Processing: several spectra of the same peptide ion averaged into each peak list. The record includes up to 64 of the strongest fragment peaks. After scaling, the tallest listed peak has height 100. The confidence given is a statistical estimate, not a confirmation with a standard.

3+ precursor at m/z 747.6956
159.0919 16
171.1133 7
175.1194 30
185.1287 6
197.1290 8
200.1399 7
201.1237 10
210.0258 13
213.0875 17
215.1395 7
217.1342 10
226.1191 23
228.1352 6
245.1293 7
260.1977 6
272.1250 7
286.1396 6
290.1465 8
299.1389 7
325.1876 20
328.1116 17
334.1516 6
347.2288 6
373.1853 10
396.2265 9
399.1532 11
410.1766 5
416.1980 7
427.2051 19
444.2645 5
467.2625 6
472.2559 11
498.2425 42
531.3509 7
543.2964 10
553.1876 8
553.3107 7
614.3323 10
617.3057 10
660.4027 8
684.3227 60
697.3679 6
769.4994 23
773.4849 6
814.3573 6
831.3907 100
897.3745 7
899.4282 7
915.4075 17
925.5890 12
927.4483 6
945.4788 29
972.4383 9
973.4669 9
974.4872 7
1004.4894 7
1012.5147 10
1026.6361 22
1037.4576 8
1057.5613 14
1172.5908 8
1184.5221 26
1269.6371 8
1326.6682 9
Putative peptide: FPQVAAT[+27.9949]GDGPDIIFWAHDR 99%
Modifications: formylation on T7
Molecular formula: C103H145N27O30
Calculated monoisotopic mass: 2240.0651 Da
From protein: Maltose/maltodextrin-binding periplasmic protein (malE, P0AEX9)
Protein's organism: Escherichia coli
Order taken from the database: F1-P2, T7-D9
Peaks accounted for: 175.12 [y1], 290.15 [y2], 427.21 [y3], 498.24 [y4], 684.32 [y5], 831.39 [y6], 416.20 [y6²⁺], 1057.56 [y8], 1172.59 [y9], 1269.64 [y10], 1326.67 [y11], 245.13 [b2], 373.19 [b3], 472.26 [b4], 543.30 [b5], 614.33 [b6], 972.44 [b10], 1184.52 [b12], 410.18 [y3-NH3], 334.15 [y5-NH3²⁺], 927.45 [y7-NH3], 217.13 [a2], 444.26 [a4], 171.11 [int. VA], 200.14 [int. QV-CO], 213.09 [int. PD], 226.12 [int. PQ], 228.14 [int. QV], 272.13 [int. AAT[+27.9949]], 325.19 [int. PQV], 396.23 [int. PQVA], 467.26 [int. PQVAA], 159.09 [imm. W]

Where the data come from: The sample material stems from Escherichia coli. Method used for fragmentation: HCD.